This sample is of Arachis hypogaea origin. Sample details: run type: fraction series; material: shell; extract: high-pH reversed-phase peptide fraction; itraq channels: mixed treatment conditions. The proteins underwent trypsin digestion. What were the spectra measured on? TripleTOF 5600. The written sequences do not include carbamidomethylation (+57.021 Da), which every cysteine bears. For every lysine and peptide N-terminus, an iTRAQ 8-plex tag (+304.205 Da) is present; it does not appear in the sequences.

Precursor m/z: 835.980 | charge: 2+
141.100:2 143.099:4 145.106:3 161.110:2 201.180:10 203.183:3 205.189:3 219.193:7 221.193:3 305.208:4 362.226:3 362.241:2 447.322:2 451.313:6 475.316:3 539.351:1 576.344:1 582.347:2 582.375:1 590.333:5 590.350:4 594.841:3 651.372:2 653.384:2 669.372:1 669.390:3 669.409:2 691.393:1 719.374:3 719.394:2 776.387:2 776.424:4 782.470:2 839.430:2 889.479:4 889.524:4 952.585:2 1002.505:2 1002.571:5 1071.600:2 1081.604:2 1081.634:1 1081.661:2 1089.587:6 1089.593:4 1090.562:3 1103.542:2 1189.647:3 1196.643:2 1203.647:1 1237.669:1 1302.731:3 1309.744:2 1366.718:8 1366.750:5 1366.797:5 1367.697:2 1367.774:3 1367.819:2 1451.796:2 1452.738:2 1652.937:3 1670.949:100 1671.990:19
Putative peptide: GLDEGLLSMK, probability 99%
Modifications: only the fixed ones
Molecular formula: C59[13C]14H127N17[15N]2O22S
Monoisotopic mass: 1669.9534 Da
Intensity explained: 52%
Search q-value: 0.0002
Precursor neutral mass: 1669.945 Da
Assignments: 362.241 = b1 | 447.322 = a2 | 451.313 = y1 | 475.316 = b2 | 582.347 = y2 | 590.350 = b3 | 651.372 = y3-18 | 669.390 = y3 | 691.393 = a4 | 719.394 = b4 | 776.424 = b5 | 782.470 = y4 | 889.479 = b6 | 952.585 = y6 | 1002.571 = b7 | 1071.600 = b8-18 | 1081.634 = y7 | 1089.593 = b8 | 1196.643 = y8 | 1309.744 = y9 | 1670.949 = prec